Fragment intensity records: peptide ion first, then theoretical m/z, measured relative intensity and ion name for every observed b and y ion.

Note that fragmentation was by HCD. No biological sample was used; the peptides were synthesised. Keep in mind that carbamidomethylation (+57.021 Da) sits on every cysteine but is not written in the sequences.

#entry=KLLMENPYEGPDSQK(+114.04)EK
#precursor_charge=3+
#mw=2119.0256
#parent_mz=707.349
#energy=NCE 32
Mass,height,label
147.113,8,y1
242.186,3,b2
276.155,4,y2
355.270,6,b3
365.202,4,b6 2+
413.728,2,b7 2+
473.235,31,y7 2+
486.311,6,b4
501.746,14,y8 2+
518.293,21,y3
566.267,2,y9 2+
615.353,12,b5
646.352,7,y4
696.326,9,y11 2+
729.396,100,b6
733.384,30,y5
826.449,7,b7
848.411,21,y6
945.464,33,y7
989.512,13,b8
1002.485,59,y8
1118.555,8,b9
1131.528,28,y9
1175.577,4,b10
1294.591,4,y10
1391.644,3,y11
$$$$

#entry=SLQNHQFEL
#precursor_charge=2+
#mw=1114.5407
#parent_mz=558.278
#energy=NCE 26
Mass,height,label
132.102,59,y1
201.123,67,b2
261.145,19,y2
329.182,10,b3
354.675,7,b6 2+
408.213,5,y3
428.209,28,b7 2+
443.225,3,b4
458.220,17,y7 2+
492.730,68,b8 2+
514.762,6,y8 2+
536.271,4,y4
580.284,13,b5
673.330,12,y5
708.342,42,b6
787.373,29,y6
855.411,100,b7
915.432,58,y7
984.453,95,b8
$$$$

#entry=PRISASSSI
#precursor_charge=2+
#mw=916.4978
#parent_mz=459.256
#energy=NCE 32
Mass,height,label
132.102,100,y1
219.134,88,y2
227.642,3,b4 2+
254.161,22,b2
263.161,7,b5 2+
306.166,4,y3
306.677,11,b6 2+
367.245,4,b3
454.277,14,b4
525.314,48,b5
612.346,70,b6
664.351,5,y7
699.378,86,b7
786.410,82,b8
820.452,2,y8
$$$$

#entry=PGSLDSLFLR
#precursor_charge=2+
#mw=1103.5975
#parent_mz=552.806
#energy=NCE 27
Mass,height,label
155.081,44,b2
175.119,13,y1
242.114,41,b3
288.203,9,y2
355.198,17,b4
435.271,20,y3
470.225,47,b5
504.280,1,y9 2+
548.355,16,y4
557.257,4,b6
635.388,72,y5
670.341,4,b7
750.414,87,y6
817.409,3,b8
863.499,29,y7
930.493,3,b9
950.531,61,y8
1007.552,100,y9
$$$$

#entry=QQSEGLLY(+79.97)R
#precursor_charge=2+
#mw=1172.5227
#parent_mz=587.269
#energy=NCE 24
Mass,height,label
175.119,10,y1
257.124,20,b2
344.156,1,b3
415.694,3,y6 2+
418.149,41,y2
459.210,19,y7 2+
473.199,2,b4
523.239,3,y8 2+
531.233,82,y3
644.317,20,y4
701.338,100,y5
830.381,21,y6
917.413,74,y7
$$$$

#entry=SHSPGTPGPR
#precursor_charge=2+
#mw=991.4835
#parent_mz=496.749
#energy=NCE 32
Mass,height,label
175.119,2,y1
225.098,93,b2
312.130,35,b3
426.246,7,y4
453.233,6,y9 2+
584.315,4,y6
681.368,100,y7
768.400,81,y8
$$$$

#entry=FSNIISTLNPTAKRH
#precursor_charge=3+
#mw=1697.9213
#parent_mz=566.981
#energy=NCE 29
Mass,height,label
156.077,10,y1
235.108,15,b2
312.178,4,y2
349.151,28,b3
355.209,9,y6 2+
412.230,9,y7 2+
440.273,3,y3
462.235,13,b4
468.772,7,y8 2+
511.310,4,y4
519.296,14,y9 2+
562.812,72,y10 2+
575.319,2,b5
612.358,3,y5
619.354,100,y11 2+
675.896,21,y12 2+
709.410,37,y6
732.918,24,y13 2+
776.434,20,y14 2+
823.453,15,y7
936.537,4,y8
1037.585,3,y9
1124.617,8,y10
1237.701,2,y11
$$$$

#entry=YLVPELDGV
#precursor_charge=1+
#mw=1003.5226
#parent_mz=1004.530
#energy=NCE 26
Mass,height,label
277.155,6,b2
376.223,3,b3
403.219,3,y4
602.318,2,b5
629.314,100,y6
715.403,5,b6
728.383,9,y7
830.429,2,b7
887.451,2,b8
$$$$